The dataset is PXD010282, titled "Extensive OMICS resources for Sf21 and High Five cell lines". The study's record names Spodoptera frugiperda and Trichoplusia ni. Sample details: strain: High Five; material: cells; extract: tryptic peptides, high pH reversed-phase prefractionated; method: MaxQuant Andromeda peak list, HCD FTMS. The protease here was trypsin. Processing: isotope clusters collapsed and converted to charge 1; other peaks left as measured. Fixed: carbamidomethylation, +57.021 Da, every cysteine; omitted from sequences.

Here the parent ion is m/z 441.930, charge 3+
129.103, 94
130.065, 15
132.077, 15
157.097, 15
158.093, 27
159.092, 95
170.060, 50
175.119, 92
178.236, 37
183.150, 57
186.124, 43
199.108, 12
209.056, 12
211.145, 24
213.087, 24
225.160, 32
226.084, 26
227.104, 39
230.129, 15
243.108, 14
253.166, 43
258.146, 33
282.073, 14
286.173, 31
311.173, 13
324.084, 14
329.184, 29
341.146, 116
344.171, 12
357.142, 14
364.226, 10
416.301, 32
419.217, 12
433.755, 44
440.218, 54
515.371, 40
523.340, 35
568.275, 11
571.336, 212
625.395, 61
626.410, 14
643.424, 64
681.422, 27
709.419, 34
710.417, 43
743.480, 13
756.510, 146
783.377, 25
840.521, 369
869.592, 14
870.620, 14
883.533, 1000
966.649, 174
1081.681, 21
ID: NQDPILQVLKR
Confidence: 99%
Modifications: none | Chemical formula: C58H102N18O17 | Monoisotopic mass: 1322.7670 Da | Matched intensity: 19% | Cleavages seen: 8 of 10 | Protein: Methyltransferase-like 26 isoform X1 (LOC113496628, A0A7E5VU93) | Residues: 28-38 | Protein's organism: Trichoplusia ni | Observed mass: 1322.768 Da | Order not fixed by the main ion series: N1-Q2, L9-K10
Interpreted peaks:
129.103, 94 [?]
130.065, 15 [?]
132.077, 15 [?]
157.097, 15 [?]
158.093, 27 [y(1)-17]
159.092, 95 [?]
170.060, 50 [?]
175.119, 92 [y(1)]
178.236, 37 [?]
183.150, 57 [?]
186.124, 43 [?]
199.108, 12 [?]
209.056, 12 [?]
211.145, 24 [?]
213.087, 24 [?]
225.160, 32 [?]
226.084, 26 [b(2)-17]
227.104, 39 [?]
230.129, 15 [?]
243.108, 14 [b(2)]
253.166, 43 [?]
258.146, 33 [?]
282.073, 14 [?]
286.173, 31 [?]
311.173, 13 [?]
324.084, 14 [?]
329.184, 29 [?]
341.146, 116 [?]
344.171, 12 [?]
357.142, 14 [?]
364.226, 10 [?]
416.301, 32 [y(3)]
419.217, 12 [?]
433.755, 44 [?]
440.218, 54 [?]
515.371, 40 [y(4)]
523.340, 35 [?]
568.275, 11 [b(5)]
571.336, 212 [?]
625.395, 61 [?]
626.410, 14 [y(5)-17]
643.424, 64 [y(5)]
681.422, 27 [?]
709.419, 34 [?]
710.417, 43 [?]
743.480, 13 [?]
756.510, 146 [y(6)]
783.377, 25 [?]
840.521, 369 [?]
869.592, 14 [y(7)]
870.620, 14 [?]
883.533, 1000 [?]
966.649, 174 [y(8)]
1081.681, 21 [y(9)]